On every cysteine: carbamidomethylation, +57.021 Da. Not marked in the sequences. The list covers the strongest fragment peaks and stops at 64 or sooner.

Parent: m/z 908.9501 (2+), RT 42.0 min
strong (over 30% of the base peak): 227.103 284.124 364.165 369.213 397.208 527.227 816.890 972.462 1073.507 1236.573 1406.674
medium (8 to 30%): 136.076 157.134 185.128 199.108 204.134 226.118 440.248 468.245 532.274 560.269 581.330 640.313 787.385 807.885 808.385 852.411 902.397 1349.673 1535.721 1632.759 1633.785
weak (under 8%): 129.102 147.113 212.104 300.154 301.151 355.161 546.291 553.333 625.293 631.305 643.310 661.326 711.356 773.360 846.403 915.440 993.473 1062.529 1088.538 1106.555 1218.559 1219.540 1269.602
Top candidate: IAPEGIYTGQFLYCGK
ID confidence: 99%
PTMs: only the fixed ones | Calculated mass: 1815.8866 Da | Precursor error: -0.5 ppm | Intensity explained: 83% | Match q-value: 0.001 | Organism: Nezara viridula | Cleavage: one end was not made by the enzyme
Annotation:
ion	m/z
y1-H2O	129.102
imm. Y	136.076
y1	147.113
a2	157.134
b2	185.128
int PE-CO	199.108
y2	204.134
int PE	227.103
int PEG	284.124
int EGI	300.154
int APEG	355.161
y3	364.165
int PEGI	397.208
a5	440.248
b5	468.245
y4	527.227
a6	553.333
int PEGIY	560.269
b6	581.330
y5	640.313
y6	787.385
y14-H2O^2+	807.885
y14-NH3^2+	808.385
y14^2+	816.890
y15^2+	852.411
y7	915.440
y8	972.462
y9	1073.507
y10-H2O	1218.559
y10-NH3	1219.540
y10	1236.573
y12	1406.674
y13	1535.721
y14	1632.759

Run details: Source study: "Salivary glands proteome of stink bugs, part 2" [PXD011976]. The sample was sourced from Nezara viridula. Experimental condition: material: salivary glands; sex and stage: mature female; extract: soluble protein extract, trypsin digest. The peptides result from digestion with trypsin. What were the spectra measured on? Q Exactive Plus.